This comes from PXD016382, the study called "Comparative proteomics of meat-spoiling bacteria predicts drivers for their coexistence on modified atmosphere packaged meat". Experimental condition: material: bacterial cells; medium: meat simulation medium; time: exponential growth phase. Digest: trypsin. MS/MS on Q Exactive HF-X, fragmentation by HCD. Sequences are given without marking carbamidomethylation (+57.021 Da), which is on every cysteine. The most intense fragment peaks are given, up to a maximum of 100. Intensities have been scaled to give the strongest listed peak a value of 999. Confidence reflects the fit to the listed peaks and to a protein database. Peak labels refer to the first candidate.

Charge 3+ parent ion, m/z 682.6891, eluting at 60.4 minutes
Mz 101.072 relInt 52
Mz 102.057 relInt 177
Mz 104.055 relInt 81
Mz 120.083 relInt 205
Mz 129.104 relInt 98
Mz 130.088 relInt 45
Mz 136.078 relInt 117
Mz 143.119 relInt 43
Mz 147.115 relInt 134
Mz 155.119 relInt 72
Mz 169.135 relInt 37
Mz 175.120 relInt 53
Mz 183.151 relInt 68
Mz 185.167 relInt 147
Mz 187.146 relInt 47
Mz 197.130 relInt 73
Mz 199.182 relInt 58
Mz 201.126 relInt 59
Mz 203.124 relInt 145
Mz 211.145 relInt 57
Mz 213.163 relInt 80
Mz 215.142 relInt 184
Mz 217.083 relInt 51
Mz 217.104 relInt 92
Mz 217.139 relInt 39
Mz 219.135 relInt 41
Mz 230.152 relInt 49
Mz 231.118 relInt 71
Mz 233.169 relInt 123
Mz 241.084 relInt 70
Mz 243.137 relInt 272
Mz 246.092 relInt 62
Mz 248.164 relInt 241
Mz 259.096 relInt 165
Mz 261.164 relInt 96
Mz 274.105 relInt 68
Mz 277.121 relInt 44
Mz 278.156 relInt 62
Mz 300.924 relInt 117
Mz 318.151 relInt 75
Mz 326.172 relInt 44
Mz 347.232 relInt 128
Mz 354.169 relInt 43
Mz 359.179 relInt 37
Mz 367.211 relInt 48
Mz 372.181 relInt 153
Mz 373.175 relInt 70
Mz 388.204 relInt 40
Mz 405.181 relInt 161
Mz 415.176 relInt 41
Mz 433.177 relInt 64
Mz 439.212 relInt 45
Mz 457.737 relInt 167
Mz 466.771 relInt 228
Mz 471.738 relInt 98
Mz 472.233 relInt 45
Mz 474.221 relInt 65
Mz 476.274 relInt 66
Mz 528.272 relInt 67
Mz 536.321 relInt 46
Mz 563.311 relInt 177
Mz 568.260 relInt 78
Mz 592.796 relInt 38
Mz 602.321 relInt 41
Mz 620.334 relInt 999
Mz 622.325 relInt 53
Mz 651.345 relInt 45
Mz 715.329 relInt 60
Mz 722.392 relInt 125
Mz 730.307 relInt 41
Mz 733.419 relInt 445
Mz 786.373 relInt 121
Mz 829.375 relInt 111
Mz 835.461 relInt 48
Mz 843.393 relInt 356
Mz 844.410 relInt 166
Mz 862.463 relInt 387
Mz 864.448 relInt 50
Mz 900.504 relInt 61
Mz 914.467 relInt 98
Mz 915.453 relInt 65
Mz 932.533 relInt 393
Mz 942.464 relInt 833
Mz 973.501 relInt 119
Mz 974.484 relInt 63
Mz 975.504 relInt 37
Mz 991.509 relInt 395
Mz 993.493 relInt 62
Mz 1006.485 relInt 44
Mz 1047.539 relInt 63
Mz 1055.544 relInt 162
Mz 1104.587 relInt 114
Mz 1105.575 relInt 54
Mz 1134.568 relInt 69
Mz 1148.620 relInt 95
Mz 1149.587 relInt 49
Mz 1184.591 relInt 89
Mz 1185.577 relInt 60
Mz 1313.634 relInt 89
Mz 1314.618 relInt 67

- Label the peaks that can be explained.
  y1 +K = 147.12, y2 +T = 248.16, y3 +V = 347.23, y4 +E = 476.27, y5 +S = 563.31, y6 +G = 620.33, y7 +I = 733.42, y7^2+ = 367.21, y8 +E = 862.46, y9 +E = 991.51, y10 +I = 1104.59, b4 = 439.21, b5 +E = 568.26, b6 +F = 715.33, b7 +A = 786.37, b8 +G = 843.39, b9 +V = 942.46, b9^2+ = 471.74, b10 +I = 1055.54, b10^2+ = 528.27, b11 +E = 1184.59, b11^2+ = 592.80, b12 +E = 1313.63, y1-H2O = 129.10, y1-NH3 = 130.09, y2-H2O = 230.15, y6-H2O = 602.32, y9-H2O = 973.50, y9-NH3 = 974.48, y12-NH3^2+ = 622.33, y16-NH3^2+ = 864.45, a2 = 217.14, a9 = 914.47, int. VI-CO = 185.17, int. VT = 201.13, int. VI = 213.16, int. IE-CO = 215.14, int. SE = 217.08, int. EE-H2O = 241.08, int. IE = 243.14, int. EE = 259.10, int. GSE = 274.11, int. EF = 277.12, int. IEE-H2O = 354.17, int. IEE = 372.18, int. GSEV = 373.18, int. EFAG = 405.18, imm. E = 102.06, imm. M = 104.06, imm. F = 120.08

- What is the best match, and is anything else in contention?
  IMGHEFAGVIEEIGSEVTK
Confidence in the match: confident

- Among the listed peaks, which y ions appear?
  y1, y2, y3, y4, y5, y6, y7, y8, y9 and y10.